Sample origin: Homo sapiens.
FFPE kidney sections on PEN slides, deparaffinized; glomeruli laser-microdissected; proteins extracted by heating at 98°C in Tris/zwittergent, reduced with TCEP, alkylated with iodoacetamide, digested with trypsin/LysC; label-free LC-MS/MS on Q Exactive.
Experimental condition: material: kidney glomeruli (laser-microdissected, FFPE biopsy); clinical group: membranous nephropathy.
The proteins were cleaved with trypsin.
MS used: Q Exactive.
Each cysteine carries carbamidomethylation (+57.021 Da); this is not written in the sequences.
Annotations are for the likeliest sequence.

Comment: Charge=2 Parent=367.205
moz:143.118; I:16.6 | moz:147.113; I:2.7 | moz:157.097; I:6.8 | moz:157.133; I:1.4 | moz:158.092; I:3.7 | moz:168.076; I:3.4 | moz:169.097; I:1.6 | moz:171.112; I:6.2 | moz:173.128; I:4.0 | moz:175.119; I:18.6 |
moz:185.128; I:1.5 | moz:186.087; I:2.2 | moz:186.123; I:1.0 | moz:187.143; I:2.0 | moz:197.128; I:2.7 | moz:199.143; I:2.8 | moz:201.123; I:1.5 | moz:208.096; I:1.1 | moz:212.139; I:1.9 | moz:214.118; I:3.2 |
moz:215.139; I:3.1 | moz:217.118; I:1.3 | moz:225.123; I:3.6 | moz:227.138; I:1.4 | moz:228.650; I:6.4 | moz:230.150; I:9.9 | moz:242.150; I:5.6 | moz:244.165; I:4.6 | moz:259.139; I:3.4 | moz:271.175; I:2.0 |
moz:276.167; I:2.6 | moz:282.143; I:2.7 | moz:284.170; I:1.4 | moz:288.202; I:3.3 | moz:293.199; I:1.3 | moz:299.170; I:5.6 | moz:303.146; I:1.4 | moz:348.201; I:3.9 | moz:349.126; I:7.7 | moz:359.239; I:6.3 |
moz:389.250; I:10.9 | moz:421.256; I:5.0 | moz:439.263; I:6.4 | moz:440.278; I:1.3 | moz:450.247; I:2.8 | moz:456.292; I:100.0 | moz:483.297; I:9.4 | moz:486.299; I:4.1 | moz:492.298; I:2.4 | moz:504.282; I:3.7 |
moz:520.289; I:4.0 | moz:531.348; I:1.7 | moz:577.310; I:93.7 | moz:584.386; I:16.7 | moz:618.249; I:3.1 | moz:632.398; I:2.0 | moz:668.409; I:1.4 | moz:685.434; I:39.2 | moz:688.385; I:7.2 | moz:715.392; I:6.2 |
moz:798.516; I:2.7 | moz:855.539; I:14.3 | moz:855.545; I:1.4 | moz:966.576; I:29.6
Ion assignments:
y1+	175.12
y2+	276.17
y3+	389.25
y4+	520.29
y5+	577.31
b2+	157.10
b3+	214.12
y1-NH3+	158.09
y2-NH3+	259.14
a3+	186.12
Leading candidate: GVGMLTR - 98%
PTMs: none | Chemical formula: C30H56N10O9S | Monoisotopic mass: 732.3952 Da | Intensity explained: 28% | Bond coverage: 5 of 6 | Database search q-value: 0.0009 | Protein: Nck-associated protein 1 (NCKAP1, Q9Y2A7) | Taxon: Homo sapiens | Precursor neutral mass: 732.395 Da